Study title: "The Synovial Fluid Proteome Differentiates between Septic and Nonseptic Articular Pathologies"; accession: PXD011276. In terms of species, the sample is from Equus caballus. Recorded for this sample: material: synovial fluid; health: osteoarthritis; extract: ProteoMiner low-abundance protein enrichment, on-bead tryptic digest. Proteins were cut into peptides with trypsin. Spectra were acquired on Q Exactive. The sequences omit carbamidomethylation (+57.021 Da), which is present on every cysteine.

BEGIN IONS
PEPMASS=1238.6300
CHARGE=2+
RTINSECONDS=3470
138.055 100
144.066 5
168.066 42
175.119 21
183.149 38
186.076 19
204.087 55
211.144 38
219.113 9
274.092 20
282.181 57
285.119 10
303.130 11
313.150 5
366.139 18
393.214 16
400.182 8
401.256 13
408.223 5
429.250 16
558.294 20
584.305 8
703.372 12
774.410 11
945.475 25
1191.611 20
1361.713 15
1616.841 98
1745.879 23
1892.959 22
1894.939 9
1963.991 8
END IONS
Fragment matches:
y1	175.12
y7	703.37
y8	774.41
y10	945.48
y12	1191.61
y14	1361.71
y17	1616.84
y18	1745.88
y19	1892.96
y20	1963.99
b3	303.13
b4	400.18
b6	584.31
y5-NH3	558.29
b3-H2O	285.12
internal PLA	282.18
internal SQP	313.15
internal PLAF	429.25
Candidate: SSQPLAFEPSAGIFVGNAGATGLER (confidence 99%)
Elemental formula: C109H170N30O36 | Calculated monoisotopic mass: 2475.2394 Da | Precursor mass error: +2.4 ppm | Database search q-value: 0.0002 | Protein: Collagen alpha-1(XV) chain (COL15A1, F6Q947) | Taxon: Equus caballus | Residues whose order the peaks leave open: S1-Q3, P9-A11, G12-I13, F14-V15, G16-N17, G19-E24